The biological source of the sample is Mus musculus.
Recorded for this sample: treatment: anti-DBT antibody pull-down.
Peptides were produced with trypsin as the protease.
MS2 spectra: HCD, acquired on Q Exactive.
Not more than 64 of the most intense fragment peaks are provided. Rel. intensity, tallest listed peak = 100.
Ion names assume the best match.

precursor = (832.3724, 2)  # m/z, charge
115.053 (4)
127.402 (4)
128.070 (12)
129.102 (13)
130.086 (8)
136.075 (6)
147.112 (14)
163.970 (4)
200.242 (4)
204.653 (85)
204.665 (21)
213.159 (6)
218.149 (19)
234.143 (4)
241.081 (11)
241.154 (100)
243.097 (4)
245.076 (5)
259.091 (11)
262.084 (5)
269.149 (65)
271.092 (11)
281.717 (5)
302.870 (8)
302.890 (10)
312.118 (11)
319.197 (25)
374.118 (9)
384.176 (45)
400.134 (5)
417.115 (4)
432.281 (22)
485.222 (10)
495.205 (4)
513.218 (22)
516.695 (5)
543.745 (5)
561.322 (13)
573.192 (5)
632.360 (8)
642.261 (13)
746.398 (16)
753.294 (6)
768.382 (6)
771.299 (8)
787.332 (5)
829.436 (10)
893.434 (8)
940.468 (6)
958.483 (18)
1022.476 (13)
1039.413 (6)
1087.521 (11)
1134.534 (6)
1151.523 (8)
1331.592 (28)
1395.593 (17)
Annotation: 129.102 = y(1)-H2O, 130.086 = y(1)-NH3, 147.112 = y(1), 218.149 = y(2), 241.081 = internal EE-H2O, 241.154 = a(2), 245.076 = internal ED, 259.091 = internal EE, 262.084 = internal M(ox)N, 269.149 = b(2), 319.197 = y(3), 374.118 = internal EDE, 384.176 = b(3), 432.281 = y(4), 485.222 = a(4), 495.205 = b(4)-H2O, 513.218 = b(4), 561.322 = y(5), 632.360 = y(6), 642.261 = b(5), 746.398 = y(7), 753.294 = b(6)-H2O, 771.299 = b(6), 829.436 = y(8)-CH4SO, 893.434 = y(8), 958.483 = y(9)-CH4SO, 1022.476 = y(9), 1039.413 = b(9)-CH4SO, 1087.521 = y(10)-CH4SO, 1151.523 = y(10), 1331.592 = y(12)-CH4SO, 1395.593 = y(12)
First choice: (+26)-LEDEEEM(ox)NAELTAK (85%) or another sequence or form (15%)
Precursor mass error: +0.5 ppm
Bond coverage: 12 of 13
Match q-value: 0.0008
Precursor neutral mass: 1662.730 Da
Residues whose order the peaks leave open: L1-E2